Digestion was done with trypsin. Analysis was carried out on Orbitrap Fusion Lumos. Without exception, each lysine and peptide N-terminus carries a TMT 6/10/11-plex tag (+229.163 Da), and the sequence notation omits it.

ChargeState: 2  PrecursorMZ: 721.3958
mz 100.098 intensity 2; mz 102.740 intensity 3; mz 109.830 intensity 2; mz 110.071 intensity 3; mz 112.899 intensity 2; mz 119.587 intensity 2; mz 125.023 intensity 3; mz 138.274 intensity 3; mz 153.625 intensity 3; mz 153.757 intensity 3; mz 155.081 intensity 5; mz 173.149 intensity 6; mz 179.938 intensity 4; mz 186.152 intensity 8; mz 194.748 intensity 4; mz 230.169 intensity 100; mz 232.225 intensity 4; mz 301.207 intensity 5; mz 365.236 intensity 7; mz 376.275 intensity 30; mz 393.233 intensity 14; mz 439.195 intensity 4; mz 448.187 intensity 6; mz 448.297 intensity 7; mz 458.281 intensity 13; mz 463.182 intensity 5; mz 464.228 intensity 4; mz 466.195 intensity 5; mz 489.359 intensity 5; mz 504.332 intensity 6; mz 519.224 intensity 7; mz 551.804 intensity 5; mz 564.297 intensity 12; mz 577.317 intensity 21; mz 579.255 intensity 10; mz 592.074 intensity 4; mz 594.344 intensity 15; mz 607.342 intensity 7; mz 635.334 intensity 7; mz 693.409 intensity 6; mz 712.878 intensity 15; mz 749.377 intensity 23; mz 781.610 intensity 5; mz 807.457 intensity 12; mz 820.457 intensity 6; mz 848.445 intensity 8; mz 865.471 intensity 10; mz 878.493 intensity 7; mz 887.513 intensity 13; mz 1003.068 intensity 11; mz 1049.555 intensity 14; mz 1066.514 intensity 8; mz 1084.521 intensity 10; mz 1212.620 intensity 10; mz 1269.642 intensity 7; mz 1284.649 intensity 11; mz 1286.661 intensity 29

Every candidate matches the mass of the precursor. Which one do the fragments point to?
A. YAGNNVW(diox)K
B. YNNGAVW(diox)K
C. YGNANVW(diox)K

Answer: C (YGNANVW(diox)K). The matched b and y ions number 10 for A, 8 for B and 12 for C.

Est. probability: 90%
Annotated peaks: whole tag 230.169, a1 365.236, y1 376.275, b1 393.233, b3 564.297, y2-NH3 577.317, y2 594.344, a4 607.342, b4 635.334, y3 693.409, precursor-NH3 2+ 712.878, b5 749.377, y4 807.457, b6 848.445, y5 878.493, y7 1049.555, b7 1066.514